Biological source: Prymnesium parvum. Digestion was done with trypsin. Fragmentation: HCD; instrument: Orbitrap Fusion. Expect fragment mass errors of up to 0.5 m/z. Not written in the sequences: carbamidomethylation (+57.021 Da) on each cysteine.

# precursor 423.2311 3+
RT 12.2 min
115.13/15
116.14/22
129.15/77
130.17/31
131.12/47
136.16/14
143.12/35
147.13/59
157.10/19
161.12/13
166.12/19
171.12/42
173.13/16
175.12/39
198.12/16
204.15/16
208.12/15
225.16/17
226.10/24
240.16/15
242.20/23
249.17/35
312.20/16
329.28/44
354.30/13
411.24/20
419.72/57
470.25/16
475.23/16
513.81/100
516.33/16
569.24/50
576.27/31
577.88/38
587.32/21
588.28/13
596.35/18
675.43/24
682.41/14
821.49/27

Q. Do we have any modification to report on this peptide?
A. Modifications to report: none.

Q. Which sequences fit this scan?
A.
1) IQSTPQQRPGR - 99%

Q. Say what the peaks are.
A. 175.12 (y1 +R), 419.72 (y7 2+), 513.81 (y9 2+ +ST), 577.88 (y10 2+ +Q), 242.20 (b2 +IQ), 157.10 (y1-H2O), 596.35 (y5-NH3), 821.49 (y7-NH3), 225.16 (b2-NH3), 312.20 (b3-NH3 or y3-NH3), 329.28 (y3 or b3), 470.25 (y8 2+ or b8 2+)

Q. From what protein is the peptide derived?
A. LOV domain-containing protein (AB1Y20_009768, A0AB34K2J2), residues 2870 to 2880.